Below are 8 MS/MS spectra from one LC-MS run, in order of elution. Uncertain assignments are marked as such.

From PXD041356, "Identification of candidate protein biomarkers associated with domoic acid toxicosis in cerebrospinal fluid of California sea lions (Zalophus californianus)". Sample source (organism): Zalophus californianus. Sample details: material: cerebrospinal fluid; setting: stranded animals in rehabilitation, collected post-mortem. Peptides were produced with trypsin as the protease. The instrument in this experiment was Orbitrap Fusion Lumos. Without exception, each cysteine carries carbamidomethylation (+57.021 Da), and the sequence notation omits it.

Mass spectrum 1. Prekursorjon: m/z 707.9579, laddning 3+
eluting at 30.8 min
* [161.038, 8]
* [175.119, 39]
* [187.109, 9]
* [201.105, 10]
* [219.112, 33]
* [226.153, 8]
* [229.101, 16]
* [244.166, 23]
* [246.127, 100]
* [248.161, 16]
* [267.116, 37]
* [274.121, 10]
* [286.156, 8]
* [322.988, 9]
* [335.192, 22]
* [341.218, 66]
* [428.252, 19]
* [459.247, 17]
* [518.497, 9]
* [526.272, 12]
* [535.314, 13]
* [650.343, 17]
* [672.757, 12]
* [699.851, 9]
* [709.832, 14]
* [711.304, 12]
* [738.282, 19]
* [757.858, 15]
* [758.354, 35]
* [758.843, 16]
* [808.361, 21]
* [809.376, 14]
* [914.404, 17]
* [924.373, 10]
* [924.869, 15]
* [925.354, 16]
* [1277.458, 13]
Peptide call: CICSEGHSGDDCSEVSPPK at M+1
Match probability: 0.60
Alternative assignments: something else 0.40
Fragment assignments: 246.127: a2, 341.218: y3, 244.166: y2, 428.252: y4, 924.869: y17(2+) isotope, 924.373: y17(2+), 274.121: b2

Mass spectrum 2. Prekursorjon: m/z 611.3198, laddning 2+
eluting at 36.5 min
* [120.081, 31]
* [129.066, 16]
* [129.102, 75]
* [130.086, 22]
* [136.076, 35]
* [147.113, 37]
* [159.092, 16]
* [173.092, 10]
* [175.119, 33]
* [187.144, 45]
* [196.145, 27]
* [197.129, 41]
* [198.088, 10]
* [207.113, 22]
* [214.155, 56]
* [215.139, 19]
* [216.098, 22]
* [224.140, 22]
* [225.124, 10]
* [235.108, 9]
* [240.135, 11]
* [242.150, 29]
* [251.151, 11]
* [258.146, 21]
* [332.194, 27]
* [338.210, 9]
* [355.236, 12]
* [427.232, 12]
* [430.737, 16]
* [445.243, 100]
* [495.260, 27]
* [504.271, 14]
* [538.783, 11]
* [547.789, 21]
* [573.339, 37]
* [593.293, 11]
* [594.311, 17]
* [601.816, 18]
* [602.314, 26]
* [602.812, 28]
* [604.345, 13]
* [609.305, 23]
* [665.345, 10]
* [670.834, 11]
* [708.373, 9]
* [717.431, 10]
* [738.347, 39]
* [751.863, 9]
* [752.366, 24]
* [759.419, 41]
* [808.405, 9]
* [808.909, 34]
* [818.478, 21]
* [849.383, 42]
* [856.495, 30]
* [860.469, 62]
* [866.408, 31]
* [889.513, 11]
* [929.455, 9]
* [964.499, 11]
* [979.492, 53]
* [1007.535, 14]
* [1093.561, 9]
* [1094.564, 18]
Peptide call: QLLQENYGQK at M+1
Match probability: 0.99
Alternative assignments: none
Calculated monoisotopic mass: 1219.6197 Da
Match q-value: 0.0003
From protein: Farnesyl pyrophosphate synthase (FDPS, A0A6J2EBL8)
Fragment assignments: 129.102: y1-H2O, 214.155: a2, 979.492: y8, 849.383: y7-NH3, 738.347: y6, 147.113: y1, 136.076: Y immonium, 866.408: y7, 242.150: b2, 602.812: p-NH3(2+) isotope, 495.260: y4, 332.194: y3, 602.314: p-NH3(2+), 609.305: y5, 130.086: y1-NH3, 224.140: b2-H2O, 258.146: y2-NH3, 601.816: p-H2O(2+), 355.236: b3, 225.124: b2-NH3, 338.210: b3-NH3, 708.373: b6-H2O

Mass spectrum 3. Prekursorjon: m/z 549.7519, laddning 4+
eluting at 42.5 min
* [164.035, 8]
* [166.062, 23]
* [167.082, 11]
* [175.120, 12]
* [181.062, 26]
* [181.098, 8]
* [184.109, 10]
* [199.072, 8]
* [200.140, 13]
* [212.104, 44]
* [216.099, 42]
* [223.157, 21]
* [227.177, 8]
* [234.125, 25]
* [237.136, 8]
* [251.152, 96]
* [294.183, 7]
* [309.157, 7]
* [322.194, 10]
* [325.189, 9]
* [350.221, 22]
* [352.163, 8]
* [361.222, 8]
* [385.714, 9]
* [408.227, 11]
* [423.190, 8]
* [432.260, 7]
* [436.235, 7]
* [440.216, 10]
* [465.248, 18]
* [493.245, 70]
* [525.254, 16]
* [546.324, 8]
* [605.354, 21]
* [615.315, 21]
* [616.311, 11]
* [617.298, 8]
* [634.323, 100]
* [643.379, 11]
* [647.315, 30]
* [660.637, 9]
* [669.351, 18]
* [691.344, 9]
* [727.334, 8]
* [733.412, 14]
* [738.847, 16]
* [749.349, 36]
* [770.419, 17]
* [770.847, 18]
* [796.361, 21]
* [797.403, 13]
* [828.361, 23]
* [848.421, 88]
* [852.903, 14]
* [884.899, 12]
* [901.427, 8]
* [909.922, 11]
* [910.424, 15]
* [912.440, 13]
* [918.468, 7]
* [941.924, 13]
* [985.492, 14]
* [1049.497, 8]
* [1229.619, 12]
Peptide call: SQPNLDSCPFHDQPHLM(ox)R at M+1
Match probability: 0.80
Alternative assignments: SQPNLDSCPFHDQP(ox)HLMR at M+1 0.20
From protein: Cystatin-C-like (LOC113937592, A0A6J2C4F2)
Fragment assignments for the leading candidate: 216.099: b2, 647.315: y10(2+), 828.361: y13(2+), 796.361: y13-CH4SO(2+), 615.315: y10-CH4SO(2+), 605.354: y5-CH4SO, 669.351: y5, 770.847: y12(2+), 525.254: y8(2+), 738.847: y12-CH4SO(2+), 910.424: y15-CH4SO(2+) isotope, 852.903: y14-CH4SO(2+), 733.412: y6-CH4SO, 941.924: y15(2+), 912.440: y7, 175.120: y1, 884.899: y14(2+), 1229.619: y10-CH4SO, 909.922: y15-CH4SO(2+), 440.216: internal PNLD, 325.189: internal PNL, 660.637: y16(3+), 1049.497: y8, 199.072: b2-NH3, 727.334: y11(2+)

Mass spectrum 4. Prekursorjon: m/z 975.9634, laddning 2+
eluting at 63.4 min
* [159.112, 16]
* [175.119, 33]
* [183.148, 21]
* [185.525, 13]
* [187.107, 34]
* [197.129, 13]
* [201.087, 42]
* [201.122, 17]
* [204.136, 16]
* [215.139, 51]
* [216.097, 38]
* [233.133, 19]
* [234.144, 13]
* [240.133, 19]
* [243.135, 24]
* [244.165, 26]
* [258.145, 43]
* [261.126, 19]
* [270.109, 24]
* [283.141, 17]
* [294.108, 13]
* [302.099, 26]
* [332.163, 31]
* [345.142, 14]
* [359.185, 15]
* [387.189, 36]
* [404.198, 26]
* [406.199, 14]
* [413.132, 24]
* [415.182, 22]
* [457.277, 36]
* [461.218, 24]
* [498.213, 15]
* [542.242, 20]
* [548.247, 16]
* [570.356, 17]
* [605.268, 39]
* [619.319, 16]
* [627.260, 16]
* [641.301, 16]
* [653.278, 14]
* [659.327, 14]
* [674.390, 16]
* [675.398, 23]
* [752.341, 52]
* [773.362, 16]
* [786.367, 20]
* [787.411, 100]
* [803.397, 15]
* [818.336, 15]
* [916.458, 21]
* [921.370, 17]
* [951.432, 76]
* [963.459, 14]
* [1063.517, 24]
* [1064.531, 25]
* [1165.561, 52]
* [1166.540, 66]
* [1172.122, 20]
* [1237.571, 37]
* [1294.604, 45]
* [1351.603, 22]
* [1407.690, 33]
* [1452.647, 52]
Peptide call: LEN(deam)GEIETIAQFGSGPCK
Match probability: 0.90
Alternative assignments: none
Calculated monoisotopic mass: 1949.9041 Da
From protein: Adipocyte plasma membrane-associated protein (LOC113937391, A0A6J2F7T1)
Fragment assignments: 951.432: y9, 752.341: y7, 1165.561: y11, 215.139: a2, 1294.604: y12, 605.268: y6, 387.189: a4, 1407.690: y13, 404.198: y3, 302.099: internal EN(deam)G, 1064.531: y10, 461.218: y4, 243.135: b2, 415.182: b4, 548.247: y5

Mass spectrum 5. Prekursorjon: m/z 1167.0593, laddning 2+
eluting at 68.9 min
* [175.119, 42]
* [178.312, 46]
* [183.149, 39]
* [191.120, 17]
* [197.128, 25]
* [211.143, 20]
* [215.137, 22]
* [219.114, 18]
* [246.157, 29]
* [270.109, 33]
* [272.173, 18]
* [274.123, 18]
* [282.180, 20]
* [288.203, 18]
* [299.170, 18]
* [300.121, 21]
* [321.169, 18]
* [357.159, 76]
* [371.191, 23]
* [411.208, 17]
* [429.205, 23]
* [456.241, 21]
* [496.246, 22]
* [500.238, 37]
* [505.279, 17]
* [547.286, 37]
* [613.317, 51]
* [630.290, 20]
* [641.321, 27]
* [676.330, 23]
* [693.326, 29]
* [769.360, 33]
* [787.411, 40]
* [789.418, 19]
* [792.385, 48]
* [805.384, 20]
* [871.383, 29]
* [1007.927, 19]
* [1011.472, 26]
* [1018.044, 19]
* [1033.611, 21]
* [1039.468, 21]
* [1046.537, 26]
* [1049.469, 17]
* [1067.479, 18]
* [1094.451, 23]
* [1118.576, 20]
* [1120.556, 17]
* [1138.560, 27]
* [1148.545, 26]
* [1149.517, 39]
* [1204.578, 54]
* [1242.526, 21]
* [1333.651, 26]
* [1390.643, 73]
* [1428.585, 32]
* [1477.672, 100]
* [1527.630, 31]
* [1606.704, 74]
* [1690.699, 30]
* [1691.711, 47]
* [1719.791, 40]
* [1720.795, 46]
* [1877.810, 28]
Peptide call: AAVEELLESGESAEQLEETAAR at M+1
Match probability: 0.90
Alternative assignments: none
Calculated monoisotopic mass: 2331.1078 Da
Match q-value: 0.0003
From protein: Tubulin-specific chaperone C (TBCC, A0A6J2DR24)
Fragment assignments: 1477.672: y14, 1606.704: y15, 1390.643: y13, 1204.578: y11, 613.317: b6, 1720.795: y16 isotope, 175.119: y1, 1719.791: y16, 500.238: b5, 547.286: y5, 246.157: y2, 371.191: b4, 676.330: y6, 789.418: y7

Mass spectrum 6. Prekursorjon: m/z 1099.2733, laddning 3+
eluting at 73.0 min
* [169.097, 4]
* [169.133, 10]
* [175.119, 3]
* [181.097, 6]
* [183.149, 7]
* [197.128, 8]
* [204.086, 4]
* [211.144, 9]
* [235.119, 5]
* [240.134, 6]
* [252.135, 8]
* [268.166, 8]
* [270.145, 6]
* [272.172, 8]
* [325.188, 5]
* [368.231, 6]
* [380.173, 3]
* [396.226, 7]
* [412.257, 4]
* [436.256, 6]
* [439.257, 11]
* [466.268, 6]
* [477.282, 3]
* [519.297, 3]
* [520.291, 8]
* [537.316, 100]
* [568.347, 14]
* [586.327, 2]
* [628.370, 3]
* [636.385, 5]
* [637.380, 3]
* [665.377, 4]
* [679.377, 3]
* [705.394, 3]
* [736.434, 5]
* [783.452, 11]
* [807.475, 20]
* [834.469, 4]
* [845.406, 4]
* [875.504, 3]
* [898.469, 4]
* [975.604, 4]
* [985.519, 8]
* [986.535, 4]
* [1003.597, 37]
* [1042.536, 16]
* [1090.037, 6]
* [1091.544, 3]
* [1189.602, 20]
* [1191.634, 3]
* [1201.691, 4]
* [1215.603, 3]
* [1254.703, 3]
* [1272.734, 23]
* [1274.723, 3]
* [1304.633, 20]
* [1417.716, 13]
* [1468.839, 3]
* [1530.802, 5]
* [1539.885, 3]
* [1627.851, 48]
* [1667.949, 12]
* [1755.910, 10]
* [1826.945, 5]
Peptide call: KPATGLPAAPVPTAPVAGAPLLDFGSDFVPPAPR at M+1
Match probability: 0.99
Alternative assignments: none
Calculated monoisotopic mass: 3293.7812 Da
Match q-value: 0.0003
From protein: Reticulon (RTN4, A0A6J2FHS8)
Fragment assignments: 537.316: y5, 1627.851: y15, 1003.597: b11, 1272.734: b14, 1189.602: y11, 1304.633: y12, 807.475: b9, 1042.536: y10, 568.347: b6, 1417.716: y13, 1667.949: b19, 439.257: internal PLLD, 783.452: y7, 1755.910: y17, 169.133: internal PV-CO, 211.144: internal LP, 520.291: y5-NH3, 252.135: internal PAT-H2O, 272.172: y2, 197.128: internal PV, 268.166: internal GLP, 985.519: y9, 183.149: internal LP-CO, 396.226: internal PVAGA, 240.134: internal PAA, 270.145: internal PAT, 466.268: internal PVPTA, 436.256: internal PAAPV, 325.188: internal PVAG, 1826.945: y18, 736.434: b8, 1530.802: y14, 636.385: y6, 975.604: a11, 1201.691: b13, 169.097: internal PA, 834.469: b19(2+), 898.469: y8, 175.119: y1, 1468.839: b16, 1539.885: b17, 586.327: internal PLLDF

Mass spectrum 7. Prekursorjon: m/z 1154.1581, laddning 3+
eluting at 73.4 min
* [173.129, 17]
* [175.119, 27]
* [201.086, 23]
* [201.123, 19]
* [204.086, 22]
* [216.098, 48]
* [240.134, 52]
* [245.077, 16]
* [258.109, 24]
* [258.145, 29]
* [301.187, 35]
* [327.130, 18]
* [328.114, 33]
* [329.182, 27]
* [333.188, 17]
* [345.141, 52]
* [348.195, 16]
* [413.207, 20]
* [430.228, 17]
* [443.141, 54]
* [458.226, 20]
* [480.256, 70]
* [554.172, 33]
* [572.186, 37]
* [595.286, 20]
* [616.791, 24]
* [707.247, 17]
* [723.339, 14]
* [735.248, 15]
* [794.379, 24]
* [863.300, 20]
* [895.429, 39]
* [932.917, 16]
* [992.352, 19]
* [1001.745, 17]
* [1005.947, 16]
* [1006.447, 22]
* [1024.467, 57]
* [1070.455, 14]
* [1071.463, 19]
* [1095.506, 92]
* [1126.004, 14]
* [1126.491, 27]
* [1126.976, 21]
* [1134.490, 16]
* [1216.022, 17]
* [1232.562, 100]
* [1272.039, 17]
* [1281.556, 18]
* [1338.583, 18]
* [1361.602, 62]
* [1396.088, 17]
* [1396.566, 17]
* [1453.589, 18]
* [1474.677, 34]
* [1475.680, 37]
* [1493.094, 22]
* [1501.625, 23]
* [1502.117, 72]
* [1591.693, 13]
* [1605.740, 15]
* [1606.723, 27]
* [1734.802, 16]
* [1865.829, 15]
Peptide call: LSGAEPDDDEYQEFEEMLEHAETAQDFASR at M+1
Match probability: 0.98
Alternative assignments: none
Calculated monoisotopic mass: 3458.4369 Da
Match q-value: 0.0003
From protein: Vacuole membrane protein 1 isoform X1 (VMP1, A0A6J2FK97)
Fragment assignments: 1232.562: y11, 1095.506: y10, 1502.117: y25(2+) isotope, 480.256: y4, 1361.602: y12, 1024.467: y9, 443.141: internal PDDD, 240.134: b3-H2O, 345.141: internal SGAE, 216.098: internal SGA, 895.429: y8, 572.186: internal PDDDE, 1475.680: y13 isotope, 301.187: a4, 1474.677: y13, 328.114: internal PDD, 258.145: b3, 175.119: y1, 329.182: b4, 616.791: y11(2+), 794.379: y7, 258.109: internal QE, 201.086: internal AE, 1501.625: y25(2+), 1006.447: y9-H2O, 1493.094: y25-NH3(2+), 458.226: b5, 595.286: y5, 201.123: b2, 1216.022: y20(2+), 430.228: a5, 333.188: y3, 1272.039: y21-NH3(2+), 173.129: a2, 1734.802: y15, 245.077: internal DE, 1134.490: y19(2+), 1005.947: y17(2+), 735.248: internal PDDDEY, 1605.740: y14, 1070.455: y18(2+), 723.339: y6

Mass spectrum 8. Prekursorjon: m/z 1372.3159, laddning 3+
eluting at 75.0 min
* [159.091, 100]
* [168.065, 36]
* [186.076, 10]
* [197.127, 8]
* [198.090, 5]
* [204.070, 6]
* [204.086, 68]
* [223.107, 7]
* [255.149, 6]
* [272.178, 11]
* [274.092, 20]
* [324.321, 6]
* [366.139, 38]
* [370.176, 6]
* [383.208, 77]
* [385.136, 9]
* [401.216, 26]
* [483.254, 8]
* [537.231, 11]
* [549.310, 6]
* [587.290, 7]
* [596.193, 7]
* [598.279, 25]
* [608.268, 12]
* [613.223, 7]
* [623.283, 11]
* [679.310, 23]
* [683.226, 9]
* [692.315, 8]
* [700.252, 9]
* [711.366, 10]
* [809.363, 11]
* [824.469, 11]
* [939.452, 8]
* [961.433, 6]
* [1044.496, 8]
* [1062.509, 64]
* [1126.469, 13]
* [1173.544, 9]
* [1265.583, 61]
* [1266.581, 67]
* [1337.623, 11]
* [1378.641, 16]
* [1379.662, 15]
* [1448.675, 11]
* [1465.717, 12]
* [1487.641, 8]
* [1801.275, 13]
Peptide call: LTWIPGDDNN(deam)SPITDYVVQFEEDQFQPGVWHDHSK
Match probability: 0.20
Alternative assignments: LTWIPGDDN(deam)NSPITDYVVQFEEDQFQPGVWHDHSK 0.20; LTWIPGDDNNSPITDYVVQFEEDQFQPGVWHDHSK at M+1 0.10; something else 0.50
Fragment assignments for the leading candidate: 159.091: W immonium, 383.208: b3-H2O, 1062.509: y9, 401.216: b3, 1801.275: y31(2+), 1337.623: y11, 1448.675: y12-NH3, 809.363: y6, 623.283: y5, 1173.544: y10-NH3, 1044.496: y9-H2O, 692.315: internal PGVWHD, 197.127: b2-H2O